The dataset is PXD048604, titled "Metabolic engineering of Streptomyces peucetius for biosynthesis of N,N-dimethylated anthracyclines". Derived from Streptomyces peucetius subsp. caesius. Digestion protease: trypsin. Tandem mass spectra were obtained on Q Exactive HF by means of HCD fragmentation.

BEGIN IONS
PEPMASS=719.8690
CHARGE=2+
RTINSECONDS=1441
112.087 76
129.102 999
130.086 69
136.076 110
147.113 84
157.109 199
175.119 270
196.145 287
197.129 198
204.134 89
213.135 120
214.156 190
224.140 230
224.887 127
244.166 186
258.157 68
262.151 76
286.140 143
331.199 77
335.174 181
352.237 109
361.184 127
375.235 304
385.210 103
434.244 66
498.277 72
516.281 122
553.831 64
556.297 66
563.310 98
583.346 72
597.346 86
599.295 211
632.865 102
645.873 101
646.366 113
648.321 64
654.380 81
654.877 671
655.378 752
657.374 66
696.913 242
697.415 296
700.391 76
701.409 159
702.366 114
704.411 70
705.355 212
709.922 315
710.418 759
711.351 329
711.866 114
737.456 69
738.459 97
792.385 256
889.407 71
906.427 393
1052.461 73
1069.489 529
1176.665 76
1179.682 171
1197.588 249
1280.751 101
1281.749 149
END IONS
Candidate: QLKYNSGGTDLSR
Estimated confidence: confident, 99%
Lower-ranked matches: -
Modified residues: none | Explained intensity: 33% | Cleavages seen: 8 of 12 | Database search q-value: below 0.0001 | Species: Streptomyces peucetius | Residues whose order the peaks leave open: Q1-L2, G7-D10
Fragment ions:
mz,ion
112.087,immonium R-NH3
136.076,immonium Y
157.109,y1-H2O
175.119,y1
214.156,a2
224.140,b2-H2O
262.151,y2
352.237,b3-H2O
375.235,y3
516.281,b4-NH3
599.295,y11++
705.355,y7
711.351,precursor-NH3++
792.385,y8
889.407,y9-NH3
906.427,y9
1052.461,y10-NH3
1069.489,y10
1197.588,y11